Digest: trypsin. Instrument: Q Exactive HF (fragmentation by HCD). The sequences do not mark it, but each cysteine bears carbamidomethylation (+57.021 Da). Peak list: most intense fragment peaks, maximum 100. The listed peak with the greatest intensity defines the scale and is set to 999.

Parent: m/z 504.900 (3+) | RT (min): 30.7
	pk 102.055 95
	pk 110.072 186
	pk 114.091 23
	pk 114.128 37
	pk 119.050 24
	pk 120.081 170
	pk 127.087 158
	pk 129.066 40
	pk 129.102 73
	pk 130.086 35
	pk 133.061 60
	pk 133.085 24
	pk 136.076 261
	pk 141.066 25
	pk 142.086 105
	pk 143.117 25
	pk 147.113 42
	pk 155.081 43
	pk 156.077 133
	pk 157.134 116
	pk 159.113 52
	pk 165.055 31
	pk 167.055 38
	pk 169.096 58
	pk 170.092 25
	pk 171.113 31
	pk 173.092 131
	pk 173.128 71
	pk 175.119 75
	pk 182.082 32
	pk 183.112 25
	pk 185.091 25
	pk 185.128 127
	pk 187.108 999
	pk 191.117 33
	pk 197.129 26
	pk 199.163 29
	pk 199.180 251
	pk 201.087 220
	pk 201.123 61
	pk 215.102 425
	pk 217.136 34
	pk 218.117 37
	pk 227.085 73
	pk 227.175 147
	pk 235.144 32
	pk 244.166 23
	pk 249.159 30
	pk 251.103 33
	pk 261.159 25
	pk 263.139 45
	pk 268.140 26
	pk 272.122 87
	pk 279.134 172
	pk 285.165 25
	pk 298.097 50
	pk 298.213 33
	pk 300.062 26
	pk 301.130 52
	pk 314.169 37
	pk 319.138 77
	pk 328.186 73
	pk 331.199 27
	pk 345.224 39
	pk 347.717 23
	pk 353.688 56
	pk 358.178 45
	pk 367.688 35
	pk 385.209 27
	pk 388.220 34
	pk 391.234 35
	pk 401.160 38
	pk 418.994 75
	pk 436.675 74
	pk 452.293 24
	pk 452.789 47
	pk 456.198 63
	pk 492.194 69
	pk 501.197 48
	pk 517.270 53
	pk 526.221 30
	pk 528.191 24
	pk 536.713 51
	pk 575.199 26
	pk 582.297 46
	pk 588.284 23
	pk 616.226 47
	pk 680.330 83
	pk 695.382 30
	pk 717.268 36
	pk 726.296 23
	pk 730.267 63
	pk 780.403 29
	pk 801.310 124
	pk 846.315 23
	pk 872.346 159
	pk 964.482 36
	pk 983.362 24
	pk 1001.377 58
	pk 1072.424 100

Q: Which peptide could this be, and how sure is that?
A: DVLLAEAANCHYH
How sure: 0.99
Competing matches: none close

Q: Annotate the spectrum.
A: 102.06 = immonium E; 110.07 = immonium H; 136.08 = immonium Y; 156.08 = y1; 157.13 = int(LA-CO); 173.09 = int(AE-CO); 185.13 = int(LA); 187.11 = a2; 199.18 = int(LL-CO); 201.09 = int(AE); 215.10 = b2; 227.18 = int(LL); 272.12 = int(AEA); 298.10 = int(CH); 298.21 = int(LLA); 301.13 = y2-H2O; 314.17 = int(LAE); 319.14 = y2; 328.19 = b3; 385.21 = int(LAEA); 401.16 = y6 2+; 436.68 = y7 2+; 456.20 = y3; 492.19 = y8-H2O 2+; 501.20 = y8 2+; 536.71 = y9 2+; 575.20 = int(NCHY); 616.23 = y4; 730.27 = y5; 801.31 = y6; 872.35 = y7; 983.36 = y8-H2O; 1001.38 = y8; 1072.42 = y9